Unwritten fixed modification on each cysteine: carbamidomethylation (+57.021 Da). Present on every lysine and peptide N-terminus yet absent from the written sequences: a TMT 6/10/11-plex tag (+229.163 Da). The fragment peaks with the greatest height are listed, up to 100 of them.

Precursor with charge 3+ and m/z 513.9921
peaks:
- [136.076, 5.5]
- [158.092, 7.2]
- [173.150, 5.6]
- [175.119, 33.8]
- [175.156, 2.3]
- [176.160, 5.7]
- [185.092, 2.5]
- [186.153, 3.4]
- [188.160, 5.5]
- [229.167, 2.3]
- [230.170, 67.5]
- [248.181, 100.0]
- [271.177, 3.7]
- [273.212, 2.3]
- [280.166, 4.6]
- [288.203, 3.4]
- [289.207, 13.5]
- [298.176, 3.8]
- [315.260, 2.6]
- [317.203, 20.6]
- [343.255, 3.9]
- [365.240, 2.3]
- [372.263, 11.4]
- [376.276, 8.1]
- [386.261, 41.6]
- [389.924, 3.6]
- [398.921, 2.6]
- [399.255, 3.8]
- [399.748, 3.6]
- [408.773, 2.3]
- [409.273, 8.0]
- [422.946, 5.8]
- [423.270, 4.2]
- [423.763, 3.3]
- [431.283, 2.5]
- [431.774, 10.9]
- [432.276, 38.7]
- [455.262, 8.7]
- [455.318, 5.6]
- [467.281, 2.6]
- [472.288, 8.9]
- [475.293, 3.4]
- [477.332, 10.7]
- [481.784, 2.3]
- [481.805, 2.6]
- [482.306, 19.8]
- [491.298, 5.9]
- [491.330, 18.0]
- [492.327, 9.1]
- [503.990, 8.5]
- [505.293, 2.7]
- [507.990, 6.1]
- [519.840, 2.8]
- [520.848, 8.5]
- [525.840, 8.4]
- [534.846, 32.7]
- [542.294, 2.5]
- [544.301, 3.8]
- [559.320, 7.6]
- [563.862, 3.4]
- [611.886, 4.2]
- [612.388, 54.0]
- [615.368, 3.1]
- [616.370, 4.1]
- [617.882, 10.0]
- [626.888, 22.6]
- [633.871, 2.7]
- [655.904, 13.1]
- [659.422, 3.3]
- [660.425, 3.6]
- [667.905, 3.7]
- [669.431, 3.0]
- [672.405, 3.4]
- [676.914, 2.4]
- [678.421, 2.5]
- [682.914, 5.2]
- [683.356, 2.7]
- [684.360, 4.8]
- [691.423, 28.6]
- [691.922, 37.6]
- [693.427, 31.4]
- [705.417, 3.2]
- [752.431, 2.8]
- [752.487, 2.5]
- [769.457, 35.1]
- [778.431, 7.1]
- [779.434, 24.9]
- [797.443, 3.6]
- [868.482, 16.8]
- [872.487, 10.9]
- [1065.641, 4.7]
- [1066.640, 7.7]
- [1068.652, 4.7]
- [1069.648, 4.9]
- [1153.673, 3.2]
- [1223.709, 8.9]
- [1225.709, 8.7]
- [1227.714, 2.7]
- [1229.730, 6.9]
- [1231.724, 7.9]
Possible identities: {"SPKPLSPSLR": 0.99}
Mods: only the fixed ones
Elemental formula: C64[13C]8H124N16[15N]2O18
Calculated mass: 1538.9550 Da
Explained intensity: 41%
Backbone bonds with an ion: 8 of 9
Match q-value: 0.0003
Protein: LIM domain and actin-binding protein 1 (Lima1, F1LR10)
Species: Rattus norvegicus
Observed mass: 1538.954 Da
Residues whose order the peaks leave open: P7-S8
Fragment assignments: 175.119: y1 | 288.203: y2 | 472.288: y4 | 559.320: y5 | 280.166: y5++ | 672.405: y6 | 769.457: y7 | 563.862: y8++ | 612.388: y9++ | 317.203: b1 | 386.261: b3++ | 491.330: b5++ | 534.846: b6++ | 626.888: b8++ | 158.092: y1-NH3 | 271.177: y2-NH3 | 455.262: y4-NH3 | 542.294: y5-NH3 | 752.431: y7-NH3 | 525.840: b6-H2O++ | 617.882: b8-H2O++ | 289.207: a1 | 507.990: prec-H2O+++ | 298.176: internal-PLS | 752.487: internal-PKPLS | 230.170: tag ion

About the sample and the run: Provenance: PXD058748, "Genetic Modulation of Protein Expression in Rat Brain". Biological source: Rattus norvegicus. Experimental condition: material: whole brain. The proteins were cleaved with trypsin. MS instrument: Orbitrap Fusion | fragmentation: HCD.